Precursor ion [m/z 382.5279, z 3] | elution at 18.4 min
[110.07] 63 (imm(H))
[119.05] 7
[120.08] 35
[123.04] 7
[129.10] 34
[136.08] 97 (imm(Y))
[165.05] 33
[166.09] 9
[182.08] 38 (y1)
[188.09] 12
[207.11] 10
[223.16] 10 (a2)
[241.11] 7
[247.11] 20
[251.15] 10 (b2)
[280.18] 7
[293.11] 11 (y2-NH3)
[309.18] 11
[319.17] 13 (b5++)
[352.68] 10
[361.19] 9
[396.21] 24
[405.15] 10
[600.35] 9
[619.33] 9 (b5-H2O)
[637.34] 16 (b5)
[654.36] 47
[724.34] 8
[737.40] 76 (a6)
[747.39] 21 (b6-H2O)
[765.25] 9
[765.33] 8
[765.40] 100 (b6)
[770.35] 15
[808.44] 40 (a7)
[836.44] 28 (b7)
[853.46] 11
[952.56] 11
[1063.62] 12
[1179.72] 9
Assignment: HLRETQAQY
Certainty: high, 99%
Chemical formula: C49H76N16O16; Monoisotopic mass: 1144.5625 Da; Error: -0.6 ppm; Explained intensity: 58%; Backbone bonds with an ion: 5 of 8; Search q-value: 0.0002; Residues whose order the peaks leave open: H1-L2, R3-T5

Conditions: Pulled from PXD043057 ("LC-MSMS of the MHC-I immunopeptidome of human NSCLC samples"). Biological source: Homo sapiens. Conditions of this sample: material: lung tumor tissue; clinical group: non-small cell lung carcinoma; extract: MHC class I immunoprecipitation (W6/32), eluted peptides. Proteolytic digestion was not part of the sample preparation. The instrument was orbitrap.